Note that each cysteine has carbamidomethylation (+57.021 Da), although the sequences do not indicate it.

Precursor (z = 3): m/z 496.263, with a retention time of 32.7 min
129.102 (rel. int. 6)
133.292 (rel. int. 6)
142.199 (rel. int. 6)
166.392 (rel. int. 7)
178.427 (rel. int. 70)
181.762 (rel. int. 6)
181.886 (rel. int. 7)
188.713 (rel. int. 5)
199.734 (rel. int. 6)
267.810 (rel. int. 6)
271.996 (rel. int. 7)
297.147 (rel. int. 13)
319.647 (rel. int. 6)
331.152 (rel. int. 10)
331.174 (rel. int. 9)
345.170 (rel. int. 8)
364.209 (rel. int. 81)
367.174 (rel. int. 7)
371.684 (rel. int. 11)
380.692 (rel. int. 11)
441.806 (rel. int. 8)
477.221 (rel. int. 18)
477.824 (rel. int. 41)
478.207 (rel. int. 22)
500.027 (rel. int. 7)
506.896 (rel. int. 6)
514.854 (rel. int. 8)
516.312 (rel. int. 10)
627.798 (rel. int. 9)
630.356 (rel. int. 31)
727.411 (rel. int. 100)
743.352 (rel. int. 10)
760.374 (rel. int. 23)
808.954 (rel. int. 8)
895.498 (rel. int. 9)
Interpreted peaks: y6 = 727.411, y6++ = 364.209, y5 = 630.356, b7 = 760.374, b4-NH3 = 478.207, b4-H2O = 477.221, b7-H2O++ = 371.684, b7++ = 380.692, y4 = 516.312, b7-NH3 = 743.352, y8 = 895.498, b6++ = 345.170, b3 = 367.174
Likeliest peptide: QTHQPPAPNS[Formyl]LIR, strong, 85%
Chemical formula: C64H103N21O20
Bonds covered: 6 of 12
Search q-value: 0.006
Source protein: Complement C1q subcomponent subunit C (C1QC, P02747)
Protein's organism: Homo sapiens
Neutral mass: 1485.767 Da

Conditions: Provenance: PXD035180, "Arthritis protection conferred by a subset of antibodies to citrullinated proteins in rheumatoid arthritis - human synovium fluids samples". Sample from Homo sapiens. Sample conditions: material: synovial fluid, immunoprecipitated; clinical group: rheumatoid arthritis. The digest was prepared with trypsin. Fragment spectra were generated by HCD and measured on Orbitrap Fusion Lumos.